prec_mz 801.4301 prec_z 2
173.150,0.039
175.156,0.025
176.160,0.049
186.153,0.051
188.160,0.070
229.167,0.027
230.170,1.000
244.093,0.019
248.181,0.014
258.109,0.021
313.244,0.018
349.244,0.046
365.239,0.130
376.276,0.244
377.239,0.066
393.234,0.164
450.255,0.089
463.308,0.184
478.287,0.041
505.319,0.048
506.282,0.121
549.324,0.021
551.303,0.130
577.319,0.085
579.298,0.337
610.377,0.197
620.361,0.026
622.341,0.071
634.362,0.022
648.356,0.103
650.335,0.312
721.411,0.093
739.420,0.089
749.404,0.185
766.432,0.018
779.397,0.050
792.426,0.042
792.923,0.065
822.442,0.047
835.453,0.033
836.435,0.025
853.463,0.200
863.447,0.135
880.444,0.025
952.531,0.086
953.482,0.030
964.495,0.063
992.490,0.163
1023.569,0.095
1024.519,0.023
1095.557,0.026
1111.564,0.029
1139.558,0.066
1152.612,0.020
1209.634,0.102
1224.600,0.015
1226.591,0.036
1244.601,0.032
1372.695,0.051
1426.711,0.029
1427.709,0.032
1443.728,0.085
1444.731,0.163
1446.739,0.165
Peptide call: (+229.16)-YGEAVNEFSK(+229.16)
Conf.: 0.99
Calculated mass: 1600.8503 Da; Cleavages seen: 9 of 9; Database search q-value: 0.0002; Source protein: ALG-2 interacting protein X (ALiX, Q9VB05); Residues: 40-49; Protein's organism: Drosophila melanogaster; Neutral mass: 1600.846 Da; Order not shown by the fragments: none
Peak assignments:
173.150,0.039 none
175.156,0.025 none
176.160,0.049 none
186.153,0.051 none
188.160,0.070 none
229.167,0.027 none
230.170,1.000 intact tag
244.093,0.019 internal NE
248.181,0.014 none
258.109,0.021 internal GEA
313.244,0.018 none
349.244,0.046 none
365.239,0.130 a(1)
376.276,0.244 y(1)
377.239,0.066 none
393.234,0.164 b(1)
450.255,0.089 b(2)
463.308,0.184 y(2)
478.287,0.041 none
505.319,0.048 none
506.282,0.121 none
549.324,0.021 none
551.303,0.130 a(3)
577.319,0.085 none
579.298,0.337 b(3)
610.377,0.197 y(3)
620.361,0.026 none
622.341,0.071 a(4)
634.362,0.022 none
648.356,0.103 none
650.335,0.312 b(4)
721.411,0.093 y(4)-H2O
739.420,0.089 y(4)
749.404,0.185 b(5)
766.432,0.018 none
779.397,0.050 none
792.426,0.042 prec-H2O++
792.923,0.065 prec-NH3++
822.442,0.047 none
835.453,0.033 y(5)-H2O
836.435,0.025 y(5)-NH3
853.463,0.200 y(5)
863.447,0.135 b(6)
880.444,0.025 none
952.531,0.086 y(6)
953.482,0.030 none
964.495,0.063 a(7)
992.490,0.163 b(7)
1023.569,0.095 y(7)
1024.519,0.023 none
1095.557,0.026 none
1111.564,0.029 a(8)
1139.558,0.066 b(8)
1152.612,0.020 y(8)
1209.634,0.102 y(9)
1224.600,0.015 none
1226.591,0.036 b(9)
1244.601,0.032 none
1372.695,0.051 none
1426.711,0.029 none
1427.709,0.032 none
1443.728,0.085 none
1444.731,0.163 none
1446.739,0.165 none
Probably mixed in: (+229.16)-FEAAMTSEEK(+229.16) (2+), giving 505.319: y(2), 506.282: b(2), 577.319: b(3), 634.362: y(3), 648.356: b(4), 779.397: b(5), 822.442: y(5), 880.444: b(6), 953.482: y(6), 1024.519: y(7), 1095.557: y(8), 1224.600: y(9)

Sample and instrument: Organism of origin: Drosophila melanogaster. Experimental condition: run type: fraction series; strain: w1118; material: thorax (skeletal muscle), male; mixed conditions: age 1 week and 8 weeks; fraction: 13. Digestion: trypsin. Instrument used: Orbitrap Fusion. Fragmentation used: HCD.